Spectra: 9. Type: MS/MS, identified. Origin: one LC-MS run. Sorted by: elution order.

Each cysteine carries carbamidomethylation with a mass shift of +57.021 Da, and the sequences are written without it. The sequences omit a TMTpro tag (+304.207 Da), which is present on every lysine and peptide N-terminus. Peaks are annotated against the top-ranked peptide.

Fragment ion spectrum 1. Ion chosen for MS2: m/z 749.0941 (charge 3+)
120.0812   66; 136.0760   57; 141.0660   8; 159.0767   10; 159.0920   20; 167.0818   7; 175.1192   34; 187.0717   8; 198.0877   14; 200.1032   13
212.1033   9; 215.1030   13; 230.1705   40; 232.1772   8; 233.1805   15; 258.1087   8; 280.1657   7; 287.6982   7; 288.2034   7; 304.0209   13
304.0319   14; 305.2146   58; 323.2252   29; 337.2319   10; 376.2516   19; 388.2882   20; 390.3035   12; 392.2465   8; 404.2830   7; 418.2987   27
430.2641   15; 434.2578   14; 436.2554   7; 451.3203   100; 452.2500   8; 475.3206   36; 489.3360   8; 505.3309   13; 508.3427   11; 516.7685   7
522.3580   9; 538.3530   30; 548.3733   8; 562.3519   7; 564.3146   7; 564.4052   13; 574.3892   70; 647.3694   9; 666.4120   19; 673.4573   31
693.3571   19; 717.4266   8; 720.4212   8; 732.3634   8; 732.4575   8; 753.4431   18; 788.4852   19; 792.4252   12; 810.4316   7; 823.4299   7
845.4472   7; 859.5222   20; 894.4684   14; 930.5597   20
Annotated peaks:
ion	m/z
Imm-Y	136.0760
int. N[Deamidated]AA	258.1087
cleaved tag	305.2146
b1	376.2516
y1	451.3203
b2	475.3206
y2	538.3530
b3	574.3892
y3	666.4120
b4	673.4573
y4	753.4431
b5	788.4852
b6	859.5222
b7	930.5597
Peptide: AVVVN[Deamidated]AAQLASYSQSK (confident)
Matched intensity: 43%

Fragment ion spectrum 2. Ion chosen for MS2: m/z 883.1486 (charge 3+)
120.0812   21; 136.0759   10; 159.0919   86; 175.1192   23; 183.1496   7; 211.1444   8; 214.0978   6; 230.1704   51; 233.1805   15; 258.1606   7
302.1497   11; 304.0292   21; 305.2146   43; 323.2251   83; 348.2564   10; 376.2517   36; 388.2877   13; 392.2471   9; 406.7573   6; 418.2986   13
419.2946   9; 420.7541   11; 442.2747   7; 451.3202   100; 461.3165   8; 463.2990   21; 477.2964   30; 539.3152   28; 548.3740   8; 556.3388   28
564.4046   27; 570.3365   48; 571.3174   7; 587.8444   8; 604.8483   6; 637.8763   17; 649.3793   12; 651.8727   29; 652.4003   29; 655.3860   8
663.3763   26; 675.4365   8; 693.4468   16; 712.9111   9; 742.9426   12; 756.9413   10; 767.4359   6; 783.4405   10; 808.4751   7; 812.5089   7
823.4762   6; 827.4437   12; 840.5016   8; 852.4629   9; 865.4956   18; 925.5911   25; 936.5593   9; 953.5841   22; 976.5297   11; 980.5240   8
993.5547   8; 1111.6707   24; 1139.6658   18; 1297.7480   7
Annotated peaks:
ion	m/z
Imm-W	159.0919
cleaved tag	305.2146
b6^2	420.7541
y1	451.3202
b1	461.3165
b7^2	477.2964
y2	564.4046
b8^2	570.3365
b4-NH3	655.3860
b9^2	663.3763
y3-H2O	675.4365
y3	693.4468
b10^2	712.9111
y4	808.4751
a6	812.5089
b6-NH3	823.4762
b12^2	827.4437
b6	840.5016
y5	865.4956
a7	925.5911
b7-NH3	936.5593
b7	953.5841
y6-NH3	976.5297
y6	993.5547
a8	1111.6707
b8	1139.6658
Peptide: RGPGPALWWVNDQGDEIK via the M+1 peak (confident)
Matched intensity: 49%

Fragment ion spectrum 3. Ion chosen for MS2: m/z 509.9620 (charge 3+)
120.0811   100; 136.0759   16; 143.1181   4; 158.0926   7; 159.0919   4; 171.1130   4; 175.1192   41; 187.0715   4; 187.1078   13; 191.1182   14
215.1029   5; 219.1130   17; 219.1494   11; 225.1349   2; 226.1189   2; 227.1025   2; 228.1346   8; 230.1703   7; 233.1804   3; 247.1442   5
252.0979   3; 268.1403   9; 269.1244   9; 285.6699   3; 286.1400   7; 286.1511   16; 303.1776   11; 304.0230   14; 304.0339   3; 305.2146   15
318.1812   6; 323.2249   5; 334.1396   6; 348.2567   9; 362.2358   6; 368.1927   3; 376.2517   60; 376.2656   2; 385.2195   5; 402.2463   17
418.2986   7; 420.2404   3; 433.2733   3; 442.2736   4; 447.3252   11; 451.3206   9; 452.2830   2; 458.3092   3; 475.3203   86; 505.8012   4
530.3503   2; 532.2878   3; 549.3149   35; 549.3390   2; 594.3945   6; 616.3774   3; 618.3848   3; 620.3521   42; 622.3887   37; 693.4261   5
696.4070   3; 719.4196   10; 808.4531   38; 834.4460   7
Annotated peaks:
ion	m/z
Imm-F	120.0811
int. VA-CO	143.1181
y1-NH3	158.0926
int. VA	171.1130
y1	175.1192
int. AD	187.0715
int. DV-CO	187.1078
int. FA-CO	191.1182
int. DV	215.1029
int. FA	219.1130
int. VF-CO	219.1494
int. VQ	228.1346
int. VF	247.1442
int. ADV	286.1400
y2-NH3	286.1511
y2	303.1776
cleaved tag	305.2146
int. VFA	318.1812
int. FAD	334.1396
a1	348.2567
b1	376.2517
y3-NH3	385.2195
y3	402.2463
a2	447.3252
b2	475.3203
y4-NH3	532.2878
y4	549.3149
a3	594.3945
y5	620.3521
b3	622.3887
b4	693.4261
y6	719.4196
b5	808.4531
y7	834.4460
Peptide: AVFADVAFVQR via the M+1 peak (confident)
Matched intensity: 82%

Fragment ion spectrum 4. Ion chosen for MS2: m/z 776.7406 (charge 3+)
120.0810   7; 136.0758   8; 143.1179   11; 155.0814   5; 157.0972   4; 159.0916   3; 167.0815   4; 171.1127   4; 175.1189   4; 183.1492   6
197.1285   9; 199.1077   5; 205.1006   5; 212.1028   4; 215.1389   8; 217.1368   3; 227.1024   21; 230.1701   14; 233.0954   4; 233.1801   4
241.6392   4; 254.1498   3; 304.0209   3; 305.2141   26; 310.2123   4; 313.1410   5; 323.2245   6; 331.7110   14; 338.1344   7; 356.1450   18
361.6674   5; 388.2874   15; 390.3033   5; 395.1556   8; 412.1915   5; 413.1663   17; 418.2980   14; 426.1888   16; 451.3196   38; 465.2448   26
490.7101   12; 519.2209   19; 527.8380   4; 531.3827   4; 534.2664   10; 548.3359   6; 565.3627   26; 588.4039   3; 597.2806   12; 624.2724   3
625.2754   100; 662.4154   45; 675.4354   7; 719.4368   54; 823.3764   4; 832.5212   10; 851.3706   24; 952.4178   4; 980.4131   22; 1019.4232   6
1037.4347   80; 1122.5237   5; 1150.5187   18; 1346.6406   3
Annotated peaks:
ion	m/z
int. GI-CO	143.1179
int. GP	155.0814
int. GI	171.1127
int. LT-H2O	197.1285
int. PE-CO	199.1077
int. TM-CO	205.1006
int. PN	212.1028
int. LT	215.1389
int. PE	227.1024
int. TM	233.0954
cleaved tag	305.2141
y3^2	331.7110
int. PEE-H2O	338.1344
int. PEE	356.1450
int. PEEG	413.1663
y1	451.3196
b1	465.2448
y2-NH3	548.3359
y2	565.3627
a2	597.2806
b2	625.2754
y3	662.4154
y4	719.4368
a4	823.3764
y5	832.5212
b4	851.3706
a5	952.4178
b5	980.4131
b6-H2O	1019.4232
b6	1037.4347
a7	1122.5237
b7	1150.5187
b9-H2O	1346.6406
Peptide: CCPEEGILTMLGPNK via the M+1 peak (confident)
Matched intensity: 75%

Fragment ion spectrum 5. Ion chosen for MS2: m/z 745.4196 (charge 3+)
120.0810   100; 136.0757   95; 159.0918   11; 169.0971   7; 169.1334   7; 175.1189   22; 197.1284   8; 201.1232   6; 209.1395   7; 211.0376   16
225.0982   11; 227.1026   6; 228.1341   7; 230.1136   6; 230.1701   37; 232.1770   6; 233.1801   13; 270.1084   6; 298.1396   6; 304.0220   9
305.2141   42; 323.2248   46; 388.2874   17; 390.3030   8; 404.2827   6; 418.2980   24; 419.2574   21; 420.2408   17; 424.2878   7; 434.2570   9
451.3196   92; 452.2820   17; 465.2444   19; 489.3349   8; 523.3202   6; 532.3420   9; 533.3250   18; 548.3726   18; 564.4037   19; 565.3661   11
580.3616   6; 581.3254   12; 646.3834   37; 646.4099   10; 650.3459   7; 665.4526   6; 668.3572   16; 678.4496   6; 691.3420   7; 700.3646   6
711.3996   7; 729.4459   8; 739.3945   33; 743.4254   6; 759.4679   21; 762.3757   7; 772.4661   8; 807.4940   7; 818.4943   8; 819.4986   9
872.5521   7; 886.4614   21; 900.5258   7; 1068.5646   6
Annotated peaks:
ion	m/z
Imm-Y	136.0757
cleaved tag	305.2141
b1	419.2574
y1	451.3196
b2	532.3420
y2	564.4037
b3	646.3834
y3	665.4526
b4	759.4679
b5	872.5521
Peptide: NINLLTMQ[Deamidated]GDYTLK via the M+1 peak (fairly confident)
Matched intensity: 33%

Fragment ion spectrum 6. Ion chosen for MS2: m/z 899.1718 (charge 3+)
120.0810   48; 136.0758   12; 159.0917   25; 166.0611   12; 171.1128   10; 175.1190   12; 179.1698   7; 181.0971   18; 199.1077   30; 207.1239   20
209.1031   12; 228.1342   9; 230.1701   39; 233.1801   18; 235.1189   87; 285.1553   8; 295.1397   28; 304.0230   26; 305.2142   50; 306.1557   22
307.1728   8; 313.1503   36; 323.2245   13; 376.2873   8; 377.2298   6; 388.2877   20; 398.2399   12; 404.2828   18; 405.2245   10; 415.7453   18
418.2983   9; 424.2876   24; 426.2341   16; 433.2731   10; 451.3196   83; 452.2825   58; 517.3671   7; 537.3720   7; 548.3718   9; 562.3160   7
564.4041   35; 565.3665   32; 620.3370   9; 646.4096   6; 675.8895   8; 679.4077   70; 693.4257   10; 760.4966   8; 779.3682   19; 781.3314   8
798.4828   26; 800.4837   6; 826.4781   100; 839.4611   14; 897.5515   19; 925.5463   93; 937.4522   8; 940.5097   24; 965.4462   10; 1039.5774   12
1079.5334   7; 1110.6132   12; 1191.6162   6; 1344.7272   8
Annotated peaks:
ion	m/z
Imm-F	120.0810
int. AV	171.1128
int. PT-H2O	181.0971
int. PT	199.1077
int. PH-CO	207.1239
int. HA	209.1031
int. IN	228.1342
int. PH	235.1189
int. PTN-H2O	295.1397
cleaved tag	305.2142
int. PHA	306.1557
int. PTN	313.1503
int. PHAV	405.2245
a1	424.2876
int. PTNL	426.2341
y1	451.3196
b1	452.2825
a2	537.3720
y2	564.4041
b2	565.3665
b3	679.4077
a4	798.4828
b4	826.4781
y4	839.4611
a5	897.5515
b5	925.5463
y5	940.5097
y6	1039.5774
y7	1110.6132
y9	1344.7272
Peptide: FINFVPTNLPHAVTCDIK via the M+1 peak (confident)
Matched intensity: 71%

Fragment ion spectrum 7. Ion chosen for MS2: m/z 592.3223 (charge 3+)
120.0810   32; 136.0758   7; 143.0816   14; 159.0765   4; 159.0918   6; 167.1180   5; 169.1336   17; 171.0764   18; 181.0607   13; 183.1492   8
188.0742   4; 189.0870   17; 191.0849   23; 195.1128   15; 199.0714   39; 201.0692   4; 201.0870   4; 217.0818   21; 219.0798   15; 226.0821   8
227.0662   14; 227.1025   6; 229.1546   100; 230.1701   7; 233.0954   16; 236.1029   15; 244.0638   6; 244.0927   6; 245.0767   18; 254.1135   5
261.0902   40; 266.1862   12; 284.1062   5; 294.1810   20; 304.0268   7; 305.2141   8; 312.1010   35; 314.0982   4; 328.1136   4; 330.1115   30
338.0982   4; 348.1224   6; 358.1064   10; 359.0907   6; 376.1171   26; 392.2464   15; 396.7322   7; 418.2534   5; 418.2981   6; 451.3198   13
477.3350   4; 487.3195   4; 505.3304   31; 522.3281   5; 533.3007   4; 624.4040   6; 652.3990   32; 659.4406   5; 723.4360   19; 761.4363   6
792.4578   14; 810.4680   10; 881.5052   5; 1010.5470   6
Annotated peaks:
ion	m/z
Imm-F	120.0810
y2	229.1546
int. PPV	294.1810
cleaved tag	305.2141
b1	392.2464
a2	477.3350
b2-H2O	487.3195
b2	505.3304
y5	522.3281
a3	624.4040
b3	652.3990
b4	723.4360
b5-H2O	792.4578
b5	810.4680
b6	881.5052
b7	1010.5470
Peptide: SLFASAENEPPVPL (confident)
Matched intensity: 36%
Specificity: one end was not made by the enzyme

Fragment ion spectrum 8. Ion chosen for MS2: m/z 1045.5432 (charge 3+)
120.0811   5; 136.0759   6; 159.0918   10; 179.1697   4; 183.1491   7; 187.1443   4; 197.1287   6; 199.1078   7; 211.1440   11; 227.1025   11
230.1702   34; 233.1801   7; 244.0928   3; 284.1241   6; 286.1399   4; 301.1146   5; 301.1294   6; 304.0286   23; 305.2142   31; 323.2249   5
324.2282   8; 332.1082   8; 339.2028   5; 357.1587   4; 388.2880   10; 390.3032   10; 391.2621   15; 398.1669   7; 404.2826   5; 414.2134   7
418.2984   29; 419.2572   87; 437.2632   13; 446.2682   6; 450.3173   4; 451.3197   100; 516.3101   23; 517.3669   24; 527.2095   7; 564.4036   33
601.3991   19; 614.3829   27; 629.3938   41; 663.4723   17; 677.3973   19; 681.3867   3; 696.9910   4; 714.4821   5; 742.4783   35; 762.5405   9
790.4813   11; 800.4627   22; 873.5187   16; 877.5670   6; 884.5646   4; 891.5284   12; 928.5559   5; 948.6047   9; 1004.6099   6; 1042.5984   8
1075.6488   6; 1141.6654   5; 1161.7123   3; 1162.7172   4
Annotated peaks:
ion	m/z
Imm-Y	136.0759
Imm-W	159.0918
int. PEG	284.1241
int. EGN	301.1146
cleaved tag	305.2142
int. TDD	332.1082
a1	390.3032
int. PEGN	398.1669
b1	418.2984
y1	451.3197
b2	517.3669
int. PEGNE	527.2095
y2	614.3829
b3	677.3973
b4	790.4813
y3	800.4627
b5-H2O	873.5187
b5	891.5284
b6	1004.6099
b7	1075.6488
Peptide: LVCLTLATDDVDPEGNESVWYK via the M+2 peak (fairly confident)
Matched intensity: 40%

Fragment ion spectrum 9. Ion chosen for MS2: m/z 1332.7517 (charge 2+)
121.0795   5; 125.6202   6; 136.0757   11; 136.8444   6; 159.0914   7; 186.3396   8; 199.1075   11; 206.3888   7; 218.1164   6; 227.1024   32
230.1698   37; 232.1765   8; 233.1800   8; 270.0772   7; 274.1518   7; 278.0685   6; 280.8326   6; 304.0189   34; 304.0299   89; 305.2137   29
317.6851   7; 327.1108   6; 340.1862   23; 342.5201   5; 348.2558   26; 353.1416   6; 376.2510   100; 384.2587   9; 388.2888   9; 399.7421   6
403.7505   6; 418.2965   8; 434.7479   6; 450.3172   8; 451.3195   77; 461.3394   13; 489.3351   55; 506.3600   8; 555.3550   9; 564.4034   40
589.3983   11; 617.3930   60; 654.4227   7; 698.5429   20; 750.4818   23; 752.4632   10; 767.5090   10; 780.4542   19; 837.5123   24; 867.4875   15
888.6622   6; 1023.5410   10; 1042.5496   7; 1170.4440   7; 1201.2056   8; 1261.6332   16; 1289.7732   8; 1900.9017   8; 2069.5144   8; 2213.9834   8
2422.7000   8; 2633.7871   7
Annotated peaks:
ion	m/z
Imm-Y	136.0757
Imm-W	159.0914
int. PE-CO	199.1075
int. PE	227.1024
cleaved tag	305.2137
int. IPE	340.1862
a1	348.2558
b1	376.2510
y1	451.3195
a2	461.3394
b2	489.3351
y2	564.4034
a3	589.3983
b3	617.3930
y3	750.4818
a4	752.4632
b4	780.4542
y4	837.5123
b5	867.4875
b7-H2O	1023.5410
b9	1261.6332
y8	1289.7732
Peptide: ALQYSSSYGIPELLSWLK via the M+1 peak (confident)
Matched intensity: 59%

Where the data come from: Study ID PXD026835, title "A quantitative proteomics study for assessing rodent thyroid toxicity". Sample: Rattus norvegicus. Conditions of this sample: strain: Wistar (RjHan:WI), male; material: liver; fraction: 1. Protein digestion was performed with trypsin. MS instrument: Q Exactive HF | fragmentation: HCD.